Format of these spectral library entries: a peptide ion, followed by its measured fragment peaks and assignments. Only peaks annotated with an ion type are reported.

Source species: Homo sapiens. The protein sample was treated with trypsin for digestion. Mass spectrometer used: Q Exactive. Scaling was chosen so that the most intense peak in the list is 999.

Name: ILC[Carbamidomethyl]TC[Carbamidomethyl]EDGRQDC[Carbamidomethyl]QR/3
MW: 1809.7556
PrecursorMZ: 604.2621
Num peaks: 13
101.07 307 Q immonium
112.09 125 R-NH3 immonium
133.04 404 C(cam) immonium
175.12 307 y1
199.18 596 a2
227.18 128 b2
460.21 999 y7^2
463.21 333 y3
517.73 335 y8^2
662.26 154 y10^2
712.79 242 y11^2
792.80 474 y12^2
1017.42 113 y8-NH3
Chance of being right: 99%

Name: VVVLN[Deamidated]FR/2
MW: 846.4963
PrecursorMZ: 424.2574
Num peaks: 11
120.08 104 F immonium
158.09 65 y1-NH3
171.15 708 a2
175.12 207 y1
199.14 246 b2
305.16 135 y2-NH3
322.19 999 y2
437.22 86 y3
550.30 100 y4
649.37 285 y5
748.44 63 y6
Chance of being right: 99%

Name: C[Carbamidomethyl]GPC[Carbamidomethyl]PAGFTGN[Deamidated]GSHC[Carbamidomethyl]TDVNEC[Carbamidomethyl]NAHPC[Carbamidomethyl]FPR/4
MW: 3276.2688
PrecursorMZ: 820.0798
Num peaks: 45
102.06 39 E immonium
110.07 505 H immonium
120.08 178 F immonium
127.09 157 internal-GP-CO
133.04 239 a1
141.10 165 internal-PA-CO
155.08 106 internal-GP
169.10 157 internal-PA
175.12 107 y1
190.07 88 a2
209.10 43 internal-AH
218.06 248 b2
226.12 196 internal-PAG
230.10 413 internal-PC[Carbamidomethyl]-CO
255.15 57 y2-NH3
258.09 359 internal-PC[Carbamidomethyl]
272.17 136 y2
287.12 51 a3
315.11 452 b3
329.13 38 internal-C[Carbamidomethyl]PA
338.67 46 y5^2
373.19 48 internal-PAGF
405.16 50 internal-PC[Carbamidomethyl]F
407.20 86 y6^2
447.15 117 a4
475.14 107 b4
579.27 50 y4
659.30 47 y5-NH3
676.33 999 y5
701.29 55 y11^2
719.96 50 y18^3
810.99 60 y21^3
813.38 155 y6
858.86 42 y14^2
884.42 65 y7
902.70 66 y24^3
935.05 57 y25^3
938.88 58 y15^2
998.47 81 y8
1079.43 61 y18^2
1158.51 73 y9
1287.53 56 y10
1318.02 49 y23^2
1401.58 76 y11
1402.59 88 y11 13C
Chance of being right: 85%